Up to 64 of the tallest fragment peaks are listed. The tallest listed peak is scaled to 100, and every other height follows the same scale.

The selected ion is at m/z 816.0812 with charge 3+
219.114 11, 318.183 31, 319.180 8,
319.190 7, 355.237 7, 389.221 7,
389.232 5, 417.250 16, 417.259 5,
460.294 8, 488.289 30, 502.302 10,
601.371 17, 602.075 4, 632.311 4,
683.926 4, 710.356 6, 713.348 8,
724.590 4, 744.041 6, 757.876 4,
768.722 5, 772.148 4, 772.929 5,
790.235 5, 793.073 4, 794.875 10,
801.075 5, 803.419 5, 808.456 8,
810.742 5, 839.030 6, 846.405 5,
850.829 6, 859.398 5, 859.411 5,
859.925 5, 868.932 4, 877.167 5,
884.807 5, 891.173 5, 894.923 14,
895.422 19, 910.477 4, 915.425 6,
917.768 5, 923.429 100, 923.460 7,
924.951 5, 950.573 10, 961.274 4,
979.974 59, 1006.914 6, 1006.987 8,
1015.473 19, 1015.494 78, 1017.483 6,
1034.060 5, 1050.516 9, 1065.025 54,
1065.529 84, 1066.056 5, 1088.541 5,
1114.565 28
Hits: {"AFVVALGAEYFLDSQNGDKKHH": "90%"}
Mass error: +5.7 ppm
Intensity explained: 70%
Protein: NADH dehydrogenase [ubiquinone] 1 beta subcomplex subunit 3 (Ndufb3, Q9CQZ6)
Residues: 83-104
Protein's organism: Mus musculus
Peaks accounted for: 1050.516 (y9); 713.348 (y12^2); 794.875 (y13^2); 859.398 (y14^2); 894.923 (y15^2); 923.429 (y16^2); 979.974 (y17^2); 1015.494 (y18^2); 1065.025 (y19^2); 710.356 (y19^3); 1114.565 (y20^2); 219.114 (b2); 318.183 (b3); 417.250 (b4); 488.289 (b5); 601.371 (b6); 1006.987 (y18-NH3^2); 460.294 (a5); 895.422 (y15^2 M+1); 1065.529 (y19^2 M+1)

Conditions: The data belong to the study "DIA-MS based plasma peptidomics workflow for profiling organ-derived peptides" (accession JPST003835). The sample comes from Mus musculus. The study builds a DIA-MS peptidomics workflow for mouse plasma, using organ-derived peptides to make empirical spectral libraries. Peptide extracts from plasma and eleven organs were acquired by DDA and DIA, used to build libraries, and then applied to plasma DIA data. The sample: material: liver; extract: endogenous peptide extract. No enzymatic digestion preceded the measurement of these peptides. Acquisition was done on timsTOF HT.